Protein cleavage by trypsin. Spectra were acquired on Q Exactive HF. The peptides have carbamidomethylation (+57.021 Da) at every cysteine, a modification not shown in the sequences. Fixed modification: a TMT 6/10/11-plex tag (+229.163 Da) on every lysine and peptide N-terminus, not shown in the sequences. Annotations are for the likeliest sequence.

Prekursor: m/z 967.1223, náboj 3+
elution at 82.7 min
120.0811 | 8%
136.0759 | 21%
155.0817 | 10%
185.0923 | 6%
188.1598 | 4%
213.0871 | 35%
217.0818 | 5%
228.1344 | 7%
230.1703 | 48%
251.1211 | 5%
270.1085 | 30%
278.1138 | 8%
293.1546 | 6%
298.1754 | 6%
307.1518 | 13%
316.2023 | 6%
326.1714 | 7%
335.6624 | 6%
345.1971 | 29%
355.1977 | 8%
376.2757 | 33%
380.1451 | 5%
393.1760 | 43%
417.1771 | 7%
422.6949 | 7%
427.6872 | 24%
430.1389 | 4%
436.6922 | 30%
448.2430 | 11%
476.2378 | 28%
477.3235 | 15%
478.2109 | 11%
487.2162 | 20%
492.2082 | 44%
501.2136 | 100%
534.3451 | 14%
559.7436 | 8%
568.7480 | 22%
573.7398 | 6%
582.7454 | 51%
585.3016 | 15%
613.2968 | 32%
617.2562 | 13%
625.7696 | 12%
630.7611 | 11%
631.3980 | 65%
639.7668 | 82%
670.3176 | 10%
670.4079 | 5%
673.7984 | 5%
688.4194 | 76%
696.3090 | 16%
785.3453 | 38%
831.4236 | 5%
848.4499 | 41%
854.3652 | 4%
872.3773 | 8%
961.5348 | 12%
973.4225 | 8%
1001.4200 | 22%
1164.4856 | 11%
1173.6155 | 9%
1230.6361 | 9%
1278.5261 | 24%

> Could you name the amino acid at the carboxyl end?
K (lysine).

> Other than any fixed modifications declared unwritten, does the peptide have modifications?
None to report.

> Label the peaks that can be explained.
376.28 is y1 +K, 477.32 is y2 +T, 534.35 is y3 +G, 631.40 is y4 +P, 316.20 is y4++, 688.42 is y5 +G, 848.45 is y6 +C, 961.53 is y7 +I, 1173.62 is y9 +PD, 1230.64 is y10 +G, 345.20 is b1 +D, 476.24 is b2 +M, 613.30 is b3 +H, 307.15 is b3++, 670.32 is b4 +G, 335.66 is b4++, 785.35 is b5 +D, 393.18 is b5++, 872.38 is b6 +S, 436.69 is b6++, 1001.42 is b7 +E, 501.21 is b7++, 1164.49 is b8 +Y, 582.75 is b8++, 1278.53 is b9 +N, 639.77 is b9++, 696.31 is b10++ +I, 670.41 is y5-H2O, 831.42 is y6-NH3, 854.37 is b6-H2O, 427.69 is b6-H2O++, 492.21 is b7-H2O++, 573.74 is b8-H2O++, 630.76 is b9-H2O++, 448.24 is a2, 585.30 is a3, 973.42 is a7, 155.08 is int(GP), 185.09 is int(PD-CO), 213.09 is int(PD), 217.08 is int(SE), 228.13 is int(NI), 270.11 is int(GPD), 278.11 is int(YN), 326.17 is int(PDI), 380.15 is int(SEY), 417.18 is int(FGPD), 120.08 is imm. F, 136.08 is imm. Y, 230.17 is tag ion

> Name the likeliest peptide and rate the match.
#1 DMHGDSEYNIMFGPDICGPGTK: 99%

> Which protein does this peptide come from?
Calreticulin (Calr, P14211), residues 121 to 142.

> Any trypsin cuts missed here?
None.

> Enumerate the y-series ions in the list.
y1, y2, y3, y4, y5, y6, y7, y9 and y10.

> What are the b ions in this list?
b1, b2, b3, b4, b5, b6, b7, b8, b9 and b10.